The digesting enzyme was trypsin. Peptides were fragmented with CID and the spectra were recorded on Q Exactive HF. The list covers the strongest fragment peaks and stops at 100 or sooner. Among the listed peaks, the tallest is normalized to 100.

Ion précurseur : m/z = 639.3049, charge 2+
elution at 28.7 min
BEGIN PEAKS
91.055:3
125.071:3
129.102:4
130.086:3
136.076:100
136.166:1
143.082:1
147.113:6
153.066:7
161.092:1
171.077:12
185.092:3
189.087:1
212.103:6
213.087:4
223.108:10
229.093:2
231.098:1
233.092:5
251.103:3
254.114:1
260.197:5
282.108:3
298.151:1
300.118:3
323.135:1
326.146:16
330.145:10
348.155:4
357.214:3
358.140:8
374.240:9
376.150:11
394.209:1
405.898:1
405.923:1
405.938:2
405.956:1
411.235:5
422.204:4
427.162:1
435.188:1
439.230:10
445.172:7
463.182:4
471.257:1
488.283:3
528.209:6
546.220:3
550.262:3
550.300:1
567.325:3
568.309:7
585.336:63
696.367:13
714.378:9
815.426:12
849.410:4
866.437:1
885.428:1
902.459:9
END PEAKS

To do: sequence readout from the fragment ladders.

Precursor neutral mass is 1276.595 Da (m/z 639.3049, charge state 2+).

y series, read from the C-terminus, starting from water plus a proton (19.018):
y1 147.113: +128.095 = K
y2 260.197: +113.084 = L/I
y3 374.240: +114.043 = N
y4 488.283: +114.043 = N
y5 585.336: +97.053 = P
y6 714.378: +129.042 = E
y7 815.426: +101.048 = T
y8 902.459: +87.033 = S
MH+ minus the last y ion: 375.14 = a gap, not read here

b ions in order from the N-terminus, measured from a proton (1.007):
b2 213.087: +212.080 = tentatively D + P, order unknown
b3 376.150: +163.063 = Y
b4 463.182: +87.032 = S

Reading, N- to C-terminus: [212.080]YSTEPNNLK (unresolved stretches are given as masses). Read L as L or I.

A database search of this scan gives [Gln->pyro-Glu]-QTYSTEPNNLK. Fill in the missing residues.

[Gln->pyro-Glu]-QT weighs 212.080, for the gap of 212.080.
Total: 1276.594 Da calculated, 1276.595 Da from the precursor.

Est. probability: 0.99
Assignments:
y1-H2O 129.102
y1-NH3 130.086
immonium Y 136.076
y1 147.113
internal ST-CO 161.092
internal ST-H2O 171.077
a2 185.092
internal ST 189.087
internal PN 212.103
b2 213.087
internal YS-CO 223.108
internal NN 229.093
internal TE 231.098
internal YS-H2O 233.092
internal YS 251.103
y2 260.197
internal PNN 326.146
a3 348.155
y3-NH3 357.214
b3-H2O 358.140
y3 374.240
b3 376.150
a4 435.188
internal PNNL 439.230
b4-H2O 445.172
b4 463.182
y4-NH3 471.257
y4 488.283
b5-H2O 546.220
y5-NH3 568.309
y5 585.336
y6-H2O 696.367
y6 714.378
y7 815.426
y8-NH3 885.428
y8 902.459